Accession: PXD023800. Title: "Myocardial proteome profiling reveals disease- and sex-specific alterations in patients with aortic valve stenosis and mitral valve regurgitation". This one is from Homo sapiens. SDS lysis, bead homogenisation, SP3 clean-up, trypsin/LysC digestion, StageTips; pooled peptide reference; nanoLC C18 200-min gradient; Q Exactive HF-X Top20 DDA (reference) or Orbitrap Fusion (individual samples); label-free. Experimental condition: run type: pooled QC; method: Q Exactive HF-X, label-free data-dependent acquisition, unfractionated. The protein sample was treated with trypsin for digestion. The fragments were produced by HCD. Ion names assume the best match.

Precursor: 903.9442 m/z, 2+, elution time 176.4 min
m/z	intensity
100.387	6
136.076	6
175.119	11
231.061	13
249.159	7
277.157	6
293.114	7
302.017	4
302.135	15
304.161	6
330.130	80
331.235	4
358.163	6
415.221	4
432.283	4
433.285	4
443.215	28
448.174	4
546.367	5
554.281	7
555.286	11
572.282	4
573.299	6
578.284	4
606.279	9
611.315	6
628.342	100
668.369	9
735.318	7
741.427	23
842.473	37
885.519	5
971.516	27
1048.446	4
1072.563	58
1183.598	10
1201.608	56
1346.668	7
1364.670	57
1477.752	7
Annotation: 175.119 y(1) +R, 304.161 y(2) +E, 628.342 y(5) +PNL, 741.427 y(6) +L, 842.473 y(7) +T, 971.516 y(8) +E, 1072.563 y(9) +T, 1201.608 y(10) +E, 1364.670 y(11) +Y, 1477.752 y(12) +L, 231.061 b(2) +DD, 330.130 b(3) +V, 443.215 b(4) +L, 606.279 b(5) +Y, 735.318 b(6) +E, 611.315 y(5)-NH3, 1183.598 y(10)-H2O, 1346.668 y(11)-H2O, 1048.446 b(9)-H2O, 302.135 a(3), 415.221 a(4), 578.284 a(5), 249.159 LY-CO internal, 277.157 LY internal, 293.114 YE internal, 136.076 imm Y
Call: DDVLYETETLPNLER
Confidence: 0.99
PTMs: none
Molecular formula: C78H123N19O30
Mass error: +3.1 ppm
Intensity explained: 88%
Bond coverage: 11 of 14
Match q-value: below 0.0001
Protein: Myomesin-2 (MYOM2, P54296)